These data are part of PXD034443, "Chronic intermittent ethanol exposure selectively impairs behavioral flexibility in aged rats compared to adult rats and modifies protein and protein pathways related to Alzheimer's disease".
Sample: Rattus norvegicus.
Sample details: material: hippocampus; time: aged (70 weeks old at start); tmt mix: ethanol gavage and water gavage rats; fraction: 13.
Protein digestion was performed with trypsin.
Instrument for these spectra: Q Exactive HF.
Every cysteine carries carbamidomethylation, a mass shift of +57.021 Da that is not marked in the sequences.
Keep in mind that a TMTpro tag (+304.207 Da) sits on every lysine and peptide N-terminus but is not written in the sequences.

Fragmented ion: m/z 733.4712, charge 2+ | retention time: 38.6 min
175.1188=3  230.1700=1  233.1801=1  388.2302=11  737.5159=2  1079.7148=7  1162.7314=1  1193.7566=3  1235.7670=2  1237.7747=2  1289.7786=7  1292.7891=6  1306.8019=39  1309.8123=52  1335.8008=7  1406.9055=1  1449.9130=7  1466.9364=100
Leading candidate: KIIDNVR [90%]
Modifications: only the fixed ones | Formula: C53[13C]14H118N14[15N]4O17 | Error: +0.3 ppm | Backbone bonds with an ion: 3 of 6 | Neutral mass: 1464.928 Da | Order not fixed by the main ion series: I2-D4, N5-V6
Assignments:
175.1188,y1
388.2302,y3
737.5159,b1